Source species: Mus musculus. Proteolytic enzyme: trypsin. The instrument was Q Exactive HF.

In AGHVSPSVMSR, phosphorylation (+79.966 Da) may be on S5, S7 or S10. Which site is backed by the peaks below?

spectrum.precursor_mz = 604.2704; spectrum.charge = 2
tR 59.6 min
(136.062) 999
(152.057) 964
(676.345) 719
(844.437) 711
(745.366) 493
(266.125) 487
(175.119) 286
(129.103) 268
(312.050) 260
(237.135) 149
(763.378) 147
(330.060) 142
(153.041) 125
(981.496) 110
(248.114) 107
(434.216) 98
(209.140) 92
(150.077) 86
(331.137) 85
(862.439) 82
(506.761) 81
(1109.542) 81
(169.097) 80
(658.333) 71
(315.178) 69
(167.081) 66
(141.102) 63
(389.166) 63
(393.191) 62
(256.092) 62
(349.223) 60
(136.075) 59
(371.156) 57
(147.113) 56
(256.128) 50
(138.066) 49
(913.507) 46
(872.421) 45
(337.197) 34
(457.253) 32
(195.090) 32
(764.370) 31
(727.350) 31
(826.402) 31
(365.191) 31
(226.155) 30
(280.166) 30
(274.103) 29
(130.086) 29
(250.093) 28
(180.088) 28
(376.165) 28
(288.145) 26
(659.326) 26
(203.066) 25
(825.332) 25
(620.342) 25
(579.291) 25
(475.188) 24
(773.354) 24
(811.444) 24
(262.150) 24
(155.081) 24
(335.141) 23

The ions y5 at 579.291 and y6 at 676.345 fit S5 and not S7. Putting the modification on S5 matches y3 at 393.191, y5 at 579.291 and y6 at 676.345; putting it on S10 does not. The modification is on S5: AGHVS(ph)PSVMSR.

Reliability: firm
Peaks accounted for:
mz,ion
175.119,y1
209.140,int HV-CO
237.135,int HV
248.114,b3-H2O
262.150,y2
266.125,b3
337.197,a4
365.191,b4
376.165,y3-NH3
393.191,y3
434.216,b5-H3PO4
579.291,y5
658.333,y6-H2O
659.326,y6-NH3
676.345,y6
745.366,y7-H3PO4
825.332,y7-H2O
844.437,y8-H3PO4
981.496,y9-H3PO4